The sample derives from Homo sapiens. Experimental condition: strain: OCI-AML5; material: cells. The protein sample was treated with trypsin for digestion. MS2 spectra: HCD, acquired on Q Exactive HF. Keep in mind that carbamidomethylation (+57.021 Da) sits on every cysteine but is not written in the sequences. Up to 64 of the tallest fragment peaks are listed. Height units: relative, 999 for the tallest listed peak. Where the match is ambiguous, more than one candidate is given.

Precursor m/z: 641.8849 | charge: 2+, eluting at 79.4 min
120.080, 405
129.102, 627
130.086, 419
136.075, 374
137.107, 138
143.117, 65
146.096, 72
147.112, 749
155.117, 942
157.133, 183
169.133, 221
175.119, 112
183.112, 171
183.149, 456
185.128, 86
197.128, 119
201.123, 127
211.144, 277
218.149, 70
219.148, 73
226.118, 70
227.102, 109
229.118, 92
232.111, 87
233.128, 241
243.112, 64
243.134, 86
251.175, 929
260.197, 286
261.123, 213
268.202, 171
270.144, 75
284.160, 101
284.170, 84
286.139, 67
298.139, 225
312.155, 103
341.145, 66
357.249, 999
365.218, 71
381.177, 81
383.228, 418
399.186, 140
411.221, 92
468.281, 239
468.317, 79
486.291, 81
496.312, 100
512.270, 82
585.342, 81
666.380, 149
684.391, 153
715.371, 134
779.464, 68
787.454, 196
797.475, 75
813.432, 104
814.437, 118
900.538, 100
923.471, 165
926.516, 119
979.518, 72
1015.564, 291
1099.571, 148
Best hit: (+26)-IKDLSTIEPLK (45%) / (+26)-LKDISTLEPLK (45%)
Peak identities, taking the likeliest candidate: 129.102 = y_1-H2O; 130.086 = y_1-NH3; 147.112 = y_1; 183.112 = internal-LS-H2O; 183.149 = internal-PL-CO; 201.123 = internal-LS; 211.144 = internal-PL; 227.102 = internal-EP; 229.118 = internal-DL; 243.134 = internal-IE; 251.175 = b_2-NH3; 260.197 = y_2; 268.202 = b_2; 357.249 = y_3; 365.218 = b_3-H2O; 383.228 = b_3; 468.281 = y_4-H2O; 468.317 = a_4; 486.291 = y_4; 496.312 = b_4; 666.380 = b_6-H2O; 684.391 = b_6; 779.464 = b_7-H2O; 787.454 = y_7; 797.475 = b_7; 900.538 = y_8; 926.516 = b_8; 1015.564 = y_9